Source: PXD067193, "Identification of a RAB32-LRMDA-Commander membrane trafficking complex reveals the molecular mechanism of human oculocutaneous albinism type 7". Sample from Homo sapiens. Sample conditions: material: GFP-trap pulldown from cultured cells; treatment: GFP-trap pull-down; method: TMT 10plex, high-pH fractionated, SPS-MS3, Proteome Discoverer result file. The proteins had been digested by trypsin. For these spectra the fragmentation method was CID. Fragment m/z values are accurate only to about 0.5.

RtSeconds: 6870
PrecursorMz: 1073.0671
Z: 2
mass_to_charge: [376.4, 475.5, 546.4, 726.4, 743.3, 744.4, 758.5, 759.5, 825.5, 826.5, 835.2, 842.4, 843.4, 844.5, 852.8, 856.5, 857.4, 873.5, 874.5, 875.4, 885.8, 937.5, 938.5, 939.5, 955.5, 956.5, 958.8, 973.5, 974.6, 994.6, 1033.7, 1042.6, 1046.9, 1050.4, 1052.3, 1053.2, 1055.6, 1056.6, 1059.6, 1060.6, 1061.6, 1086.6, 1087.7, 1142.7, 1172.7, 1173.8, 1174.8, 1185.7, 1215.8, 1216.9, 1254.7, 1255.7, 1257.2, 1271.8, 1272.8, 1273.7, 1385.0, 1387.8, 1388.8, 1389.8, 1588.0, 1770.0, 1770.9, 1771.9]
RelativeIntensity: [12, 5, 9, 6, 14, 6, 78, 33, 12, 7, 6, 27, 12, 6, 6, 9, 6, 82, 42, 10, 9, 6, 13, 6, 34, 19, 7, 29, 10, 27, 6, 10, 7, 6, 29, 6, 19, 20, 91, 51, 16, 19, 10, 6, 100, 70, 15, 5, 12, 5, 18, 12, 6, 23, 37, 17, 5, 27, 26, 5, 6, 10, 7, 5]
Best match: ISVGSDSDLVIWDPDAVK(+229.16) (confident, 99%)
PTMs: a TMT 6/10/11-plex tag on K18 | Elemental formula: C93[13C]4H154N21[15N]O32 | Monoisotopic mass: 2144.1204 Da | Matched intensity: 69% | Backbone bonds with an ion: 9 of 17 | Organism: Homo sapiens | Neutral mass: 2144.120 Da | Order taken from the database: I1-D8, P14-D15
Fragment ions: 376.4 [y1], 475.5 [y2], 546.4 [y3], 758.5 [y5], 873.5 [y6], 1059.6 [y7], 1172.7 [y8], 1271.8 [y9], 1385.0 [y10], 973.5 [b10], 1086.6 [b11], 1272.8 [b12], 1387.8 [b13], 1770.0 [b17], 1042.6 [y7-NH3], 743.3 [b8-H2O], 856.5 [b9-H2O], 955.5 [b10-H2O], 1254.7 [b12-H2O or y9-NH3], 744.4 [b8-H2O isotope], 759.5 [y5 isotope], 857.4 [b9-H2O isotope], 956.5 [b10-H2O isotope], 974.6 [b10 isotope], 1060.6 [y7 isotope], 1087.7 [b11 isotope], 1173.8 [y8 isotope], 1273.7 [b12 isotope], 1388.8 [b13 isotope]